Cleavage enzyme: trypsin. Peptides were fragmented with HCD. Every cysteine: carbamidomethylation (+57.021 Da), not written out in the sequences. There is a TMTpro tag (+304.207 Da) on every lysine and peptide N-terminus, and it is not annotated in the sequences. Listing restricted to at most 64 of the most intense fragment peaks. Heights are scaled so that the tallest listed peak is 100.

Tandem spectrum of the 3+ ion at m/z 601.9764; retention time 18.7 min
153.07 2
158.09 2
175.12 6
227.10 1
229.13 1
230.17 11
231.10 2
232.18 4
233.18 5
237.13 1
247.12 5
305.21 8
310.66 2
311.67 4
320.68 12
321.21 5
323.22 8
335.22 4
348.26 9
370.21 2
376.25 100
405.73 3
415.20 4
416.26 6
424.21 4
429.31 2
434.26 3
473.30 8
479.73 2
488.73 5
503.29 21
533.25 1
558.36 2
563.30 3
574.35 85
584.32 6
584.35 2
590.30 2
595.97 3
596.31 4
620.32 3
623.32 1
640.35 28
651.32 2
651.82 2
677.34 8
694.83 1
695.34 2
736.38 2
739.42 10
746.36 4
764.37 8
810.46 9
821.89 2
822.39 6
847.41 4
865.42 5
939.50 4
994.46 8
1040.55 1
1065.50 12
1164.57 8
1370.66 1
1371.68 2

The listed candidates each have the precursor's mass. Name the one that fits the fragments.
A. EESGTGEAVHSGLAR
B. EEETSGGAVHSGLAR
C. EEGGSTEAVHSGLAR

Answer: C (EEGGSTEAVHSGLAR). Tally of matched b and y ions: 19 for A, 17 for B and 23 for C.

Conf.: 99%
Assignments: y1-NH3 (158.09) | y1 (175.12) | y2-NH3 (229.13) | tag ion (305.21) | y6-H2O++ (311.67) | y6++ (320.68) | y7++ (370.21) | y8++ (405.73) | y4 (416.26) | b1 (434.26) | y5 (503.29) | b2 (563.30) | precursor-H2O+++ (595.97) | precursor-H2O+++ isotope (596.31) | b3 (620.32) | y6-NH3 (623.32) | y6 (640.35) | b10++ (651.32) | b10++ isotope (651.82) | b4 (677.34) | b11++ (694.83) | b11++ isotope (695.34) | a5 (736.38) | y7 (739.42) | b5-H2O (746.36) | b5 (764.37) | y8 (810.46) | b6-H2O (847.41) | b6 (865.42) | y9 (939.50) | b7 (994.46) | y10 (1040.55) | b8 (1065.50) | b9 (1164.57) | y14 (1370.66) | y14 isotope (1371.68)